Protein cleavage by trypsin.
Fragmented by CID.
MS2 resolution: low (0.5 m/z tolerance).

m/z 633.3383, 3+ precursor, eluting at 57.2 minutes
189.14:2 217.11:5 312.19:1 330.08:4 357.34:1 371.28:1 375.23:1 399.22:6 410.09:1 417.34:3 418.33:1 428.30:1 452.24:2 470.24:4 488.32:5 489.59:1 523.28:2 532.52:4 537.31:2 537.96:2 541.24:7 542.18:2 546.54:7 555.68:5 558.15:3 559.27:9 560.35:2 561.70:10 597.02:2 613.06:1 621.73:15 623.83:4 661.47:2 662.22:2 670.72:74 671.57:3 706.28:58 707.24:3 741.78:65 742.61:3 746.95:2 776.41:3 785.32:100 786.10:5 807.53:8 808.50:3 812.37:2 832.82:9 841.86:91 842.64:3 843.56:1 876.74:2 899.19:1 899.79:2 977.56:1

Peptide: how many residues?
Peptide length = 18 residues.

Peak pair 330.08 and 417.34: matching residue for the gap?
Peak-to-peak difference 87.26; matches serine (S), residue mass 87.03.

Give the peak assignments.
[(217.11, "b2"), (330.08, "b3"), (399.22, "b4-18"), (417.34, "b4"), (418.33, "b4 isotope"), (541.24, "b6-18"), (542.18, "b6-18 isotope"), (546.54, "b11^2+"), (558.15, "y10^2+"), (559.27, "b6"), (560.35, "b6 isotope"), (561.70, "y16^3+"), (597.02, "b12^2+"), (621.73, "y11^2+"), (670.72, "y12^2+"), (741.78, "y14^2+"), (785.32, "y15^2+"), (807.53, "y7"), (808.50, "y7 isotope"), (832.82, "y16-18^2+ or y16-17^2+"), (841.86, "y16^2+")]

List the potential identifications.
TDLSAAPQHGITAFIVEK
Confidence: 99%

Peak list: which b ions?
b2, b3, b4, b6, b11 and b12.

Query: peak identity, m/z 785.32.
m/z 785.32 corresponds to y15^2+, i.e. the last 15 residues (SAAPQHGITAFIVEK), charge 2+.

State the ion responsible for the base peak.
What appears at m/z 785.32 is y15^2+, namely the last 15 residues (SAAPQHGITAFIVEK), charge 2+.

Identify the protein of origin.
Isovaleryl-CoA dehydrogenase, mitochondrial (CGI_10020389, K1R8B2), residues 209 to 226; it is shared, with other genes numbering 4.